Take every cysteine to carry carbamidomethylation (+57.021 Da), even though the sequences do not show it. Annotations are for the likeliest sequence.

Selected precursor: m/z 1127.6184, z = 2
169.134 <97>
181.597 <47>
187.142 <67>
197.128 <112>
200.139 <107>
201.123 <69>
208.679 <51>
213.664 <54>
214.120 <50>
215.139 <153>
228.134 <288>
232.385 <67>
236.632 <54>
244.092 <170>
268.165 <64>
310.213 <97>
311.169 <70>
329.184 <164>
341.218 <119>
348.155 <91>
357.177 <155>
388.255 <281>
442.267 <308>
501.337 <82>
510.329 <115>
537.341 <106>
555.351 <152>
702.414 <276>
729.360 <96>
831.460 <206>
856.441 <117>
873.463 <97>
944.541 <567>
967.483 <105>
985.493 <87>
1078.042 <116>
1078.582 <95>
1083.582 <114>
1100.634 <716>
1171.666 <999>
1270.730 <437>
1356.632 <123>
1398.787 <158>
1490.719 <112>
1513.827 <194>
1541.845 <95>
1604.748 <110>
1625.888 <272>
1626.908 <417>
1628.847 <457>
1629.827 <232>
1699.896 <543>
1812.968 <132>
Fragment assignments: 388.255 y4; 501.337 y5; 702.414 y7; 831.460 y8; 944.541 y9; 1100.634 y11; 1171.666 y12; 1270.730 y13; 1398.787 y14; 1513.827 y15; 1628.847 y16; 1699.896 y17; 1812.968 y18; 215.139 b2; 442.267 b4; 555.351 b5; 856.441 b8; 1083.582 b10; 197.128 b2-H2O; 310.213 b3-H2O; 537.341 b5-H2O; 967.483 b9-NH3; 187.142 a2; 200.139 int LN-CO; 228.134 int LN; 244.092 int DQ; 329.184 int TLN; 341.218 int LNL
Best candidate: LTLNLADDQVAGVLESNIGALK
Probability: 0.99
PTMs: none
Precursor mass error: +0.3 ppm
Explained intensity: 72%
Bond coverage: 14 of 21
Measured neutral mass: 2253.222 Da

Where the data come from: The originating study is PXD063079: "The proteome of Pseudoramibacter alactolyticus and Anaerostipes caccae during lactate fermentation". Species listed for the study: Anaerostipes caccae and Pseudoramibacter alactolyticus. Sample details: material: cells; time: mid-exponential phase. Proteins were cut into peptides with trypsin. Instrument: Q Exactive; fragmentation: HCD.